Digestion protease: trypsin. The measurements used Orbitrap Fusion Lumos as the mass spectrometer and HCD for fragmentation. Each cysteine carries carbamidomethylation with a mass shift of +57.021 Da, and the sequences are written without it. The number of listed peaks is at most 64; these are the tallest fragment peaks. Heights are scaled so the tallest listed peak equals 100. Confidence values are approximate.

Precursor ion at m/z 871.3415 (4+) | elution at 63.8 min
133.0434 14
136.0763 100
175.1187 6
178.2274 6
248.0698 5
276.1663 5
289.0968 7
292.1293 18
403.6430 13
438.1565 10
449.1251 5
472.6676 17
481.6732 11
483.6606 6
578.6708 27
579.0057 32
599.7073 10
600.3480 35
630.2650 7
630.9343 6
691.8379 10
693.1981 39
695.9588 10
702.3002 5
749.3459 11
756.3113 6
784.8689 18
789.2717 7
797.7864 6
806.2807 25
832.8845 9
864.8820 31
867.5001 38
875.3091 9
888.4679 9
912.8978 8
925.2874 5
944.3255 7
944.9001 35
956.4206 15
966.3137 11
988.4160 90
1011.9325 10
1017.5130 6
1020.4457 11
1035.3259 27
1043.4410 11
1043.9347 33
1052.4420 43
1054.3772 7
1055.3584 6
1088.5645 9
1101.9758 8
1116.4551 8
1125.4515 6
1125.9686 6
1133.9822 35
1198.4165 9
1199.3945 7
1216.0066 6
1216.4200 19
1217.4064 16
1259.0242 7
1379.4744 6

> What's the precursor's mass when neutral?
3481.337 Da; that is (m/z − 1.00728) times 4.

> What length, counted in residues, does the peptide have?
Length: 27 residues.

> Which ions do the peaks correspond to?
175.1187 y1+, 276.1663 y2+, 600.3480 y5+, 888.4679 y7+, 1017.5130 y8+, 1088.5645 y9+, 691.8379 y11++, 749.3459 y12++, 784.8689 y13++, 864.8820 y14++, 944.9001 y15++, 630.2650 y15+++, 988.4160 y16++, 1052.4420 y17++, 1133.9822 y18++, 756.3113 y18+++, 1259.0242 y20++, 289.0968 b2+, 449.1251 b3+, 693.1981 b5+, 806.2807 b6+, 966.3137 b7+, 1216.4200 b9+, 1379.4744 b10+, 832.8845 y14-CH4SO++, 912.8978 y15-CH4SO++, 1020.4457 y17-CH4SO++, 1043.4410 y17-H2O++, 1043.9347 y17-NH3++, 1101.9758 y18-CH4SO++, 1125.4515 y18-NH3++, 1035.3259 b8-H2O+, 1198.4165 b9-H2O+, 1199.3945 b9-NH3+, 133.0434 a1+, 248.0698 internal-CS, 292.1293 internal-YQ, 136.0763 immonium Y

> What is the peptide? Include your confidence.
CQCDELCSYYQSCCADFM[+15.9949]AECKPQVTR
Certainty: 0.99

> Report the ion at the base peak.
The peak at m/z 136.0763 comes from immonium Y, that is, the immonium ion of tyrosine.

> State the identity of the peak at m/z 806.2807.
The peak at m/z 806.2807 is assigned to b6+, which represents the first 6 residues (CQCDEL), charge 1+.

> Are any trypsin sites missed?
No missed sites.

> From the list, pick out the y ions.
y1, y2, y5, y7, y8, y9, y11, y12, y13, y14, y15, y16, y17, y18 and y20.